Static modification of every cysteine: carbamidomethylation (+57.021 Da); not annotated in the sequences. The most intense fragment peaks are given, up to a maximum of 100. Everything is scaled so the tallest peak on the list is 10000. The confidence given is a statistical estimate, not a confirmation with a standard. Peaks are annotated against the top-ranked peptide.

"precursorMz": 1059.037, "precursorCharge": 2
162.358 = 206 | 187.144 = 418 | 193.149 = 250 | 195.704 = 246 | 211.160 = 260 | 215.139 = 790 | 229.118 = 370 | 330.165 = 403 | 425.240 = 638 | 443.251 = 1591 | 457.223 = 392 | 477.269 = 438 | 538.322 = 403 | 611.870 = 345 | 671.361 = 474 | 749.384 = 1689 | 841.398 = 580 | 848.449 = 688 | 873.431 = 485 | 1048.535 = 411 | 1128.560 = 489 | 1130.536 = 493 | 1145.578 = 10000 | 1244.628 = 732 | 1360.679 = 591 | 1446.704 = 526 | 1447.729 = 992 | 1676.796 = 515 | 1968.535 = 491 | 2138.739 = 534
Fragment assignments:
a2 187.144
b2 215.139
ID internal 229.118
TID internal 330.165
b4-H2O 425.240
b4 443.251
y4 477.269
b5-H2O 538.322
b6 671.361
y7 749.384
y8 848.449
b8 873.431
y10 1048.535
y11-NH3 1128.560
y11 1145.578
y12 1244.628
y14 1446.704
Shortlist: {"LTIDLDSDVPAEVSGQQTTK": 0.90}
Mods: none; Elemental formula: C89H149N23O36; Calculated mass: 2116.0536 Da; Backbone bonds with an ion: 9 of 19; Protein: Type I restriction enzyme endonuclease subunit (hsdR, Q6MH63); Species: Bdellovibrio bacteriovorus

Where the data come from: Sample details: organism: Bdellovibrio bacteriovorus; material: cells; extract: whole cell extract; method: Q Exactive, HCD, 120 min gradient. enzyme=trypsin. Fragmentation mode: HCD.